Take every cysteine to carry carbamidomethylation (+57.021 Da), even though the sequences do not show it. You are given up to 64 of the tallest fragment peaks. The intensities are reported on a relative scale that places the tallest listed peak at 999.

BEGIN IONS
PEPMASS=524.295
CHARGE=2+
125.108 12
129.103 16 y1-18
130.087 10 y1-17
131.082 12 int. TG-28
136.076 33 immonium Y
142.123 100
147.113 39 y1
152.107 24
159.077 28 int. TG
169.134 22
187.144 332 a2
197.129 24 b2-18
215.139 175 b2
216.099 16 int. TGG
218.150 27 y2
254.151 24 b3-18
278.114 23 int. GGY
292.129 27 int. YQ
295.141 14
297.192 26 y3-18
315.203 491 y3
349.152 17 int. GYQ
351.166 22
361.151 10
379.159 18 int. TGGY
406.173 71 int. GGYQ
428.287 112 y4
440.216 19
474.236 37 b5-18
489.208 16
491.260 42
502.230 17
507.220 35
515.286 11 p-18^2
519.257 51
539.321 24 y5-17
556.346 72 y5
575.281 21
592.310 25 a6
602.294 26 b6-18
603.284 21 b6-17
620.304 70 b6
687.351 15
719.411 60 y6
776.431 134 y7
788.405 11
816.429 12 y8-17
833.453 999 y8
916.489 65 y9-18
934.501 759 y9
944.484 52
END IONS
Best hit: ITGGYQLPAK
ID confidence: firm, 99%
Elemental formula: C48H78N12O14
Intensity explained: 89%
From protein: Uncharacterized protein LOC113505106 (LOC113505106, A0A7E5WT14)
Stretches of unproven order: none

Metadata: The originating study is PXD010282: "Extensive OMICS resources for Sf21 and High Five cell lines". The study covers Spodoptera frugiperda and Trichoplusia ni. Proteins were proteolysed with trypsin. Fragments with a clear isotope pattern were recalculated as singly charged ions.